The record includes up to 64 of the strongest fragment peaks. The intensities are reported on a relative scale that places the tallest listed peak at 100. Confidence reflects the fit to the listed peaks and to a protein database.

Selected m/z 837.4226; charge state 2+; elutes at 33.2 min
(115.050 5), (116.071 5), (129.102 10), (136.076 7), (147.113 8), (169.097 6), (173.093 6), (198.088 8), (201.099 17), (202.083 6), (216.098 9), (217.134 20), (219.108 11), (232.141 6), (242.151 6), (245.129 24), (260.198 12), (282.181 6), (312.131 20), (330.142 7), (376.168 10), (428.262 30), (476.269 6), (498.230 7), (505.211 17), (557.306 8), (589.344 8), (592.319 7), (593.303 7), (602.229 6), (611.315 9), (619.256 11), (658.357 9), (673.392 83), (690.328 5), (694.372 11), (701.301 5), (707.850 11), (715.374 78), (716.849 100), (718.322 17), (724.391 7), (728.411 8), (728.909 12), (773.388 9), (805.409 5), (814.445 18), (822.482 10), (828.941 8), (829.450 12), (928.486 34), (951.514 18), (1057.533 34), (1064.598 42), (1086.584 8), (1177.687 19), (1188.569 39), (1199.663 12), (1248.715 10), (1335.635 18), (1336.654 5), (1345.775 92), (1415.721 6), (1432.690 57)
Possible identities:
  GAIPFMENVGTEPVGR	firm
Monoisotopic mass: 1672.8243 Da
Cleavages seen: 12 of 15
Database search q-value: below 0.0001
Order taken from the database: G1-A2, P13-V14, G15-R16
Peaks accounted for:
(115.050 5) = none, (116.071 5) = none, (129.102 10) = none, (136.076 7) = none, (147.113 8) = none, (169.097 6) = none, (173.093 6) = none, (198.088 8) = none, (201.099 17) = none, (202.083 6) = none, (216.098 9) = none, (217.134 20) = internal-PF-CO, (219.108 11) = none, (232.141 6) = y2, (242.151 6) = b3, (245.129 24) = internal-PF, (260.198 12) = none, (282.181 6) = internal-AIP, (312.131 20) = none, (330.142 7) = none, (376.168 10) = internal-PFM, (428.262 30) = y4, (476.269 6) = none, (498.230 7) = none, (505.211 17) = internal-PFME, (557.306 8) = y5, (589.344 8) = none, (592.319 7) = none, (593.303 7) = none, (602.229 6) = none, (611.315 9) = none, (619.256 11) = internal-PFMEN, (658.357 9) = y6, (673.392 83) = none, (690.328 5) = none, (694.372 11) = none, (701.301 5) = none, (707.850 11) = y13-H2O++, (715.374 78) = y7, (716.849 100) = y13++, (718.322 17) = internal-PFMENV, (724.391 7) = none, (728.411 8) = none, (728.909 12) = none, (773.388 9) = y14++, (805.409 5) = none, (814.445 18) = y8, (822.482 10) = none, (828.941 8) = none, (829.450 12) = none, (928.486 34) = y9, (951.514 18) = none, (1057.533 34) = y10, (1064.598 42) = none, (1086.584 8) = none, (1177.687 19) = none, (1188.569 39) = y11, (1199.663 12) = none, (1248.715 10) = none, (1335.635 18) = y12, (1336.654 5) = none, (1345.775 92) = none, (1415.721 6) = none, (1432.690 57) = y13
Apparently also in the isolation window: GGSQPAIIEKFASEIK (2+), giving b2 115.050, y1 147.113, b3 202.083, y2 260.198, b4 330.142, y4 476.269, b6 498.230, b7 611.315, y8 951.514, y9 1064.598, y10 1177.687, y11 1248.715, y12 1345.775, b14 1415.721

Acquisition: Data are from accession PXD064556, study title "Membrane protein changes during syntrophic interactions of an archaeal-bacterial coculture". Species listed for the study: Nitratidesulfovibrio vulgaris str. Hildenborough and Methanococcus maripaludis S2. The sample: treatment: monoculture; material: whole cells; medium: CCMA medium, anaerobic, 37 °C; time: stationary phase. Proteolytic enzyme: trypsin. MS instrument: Orbitrap Exploris 480 | fragmentation: HCD.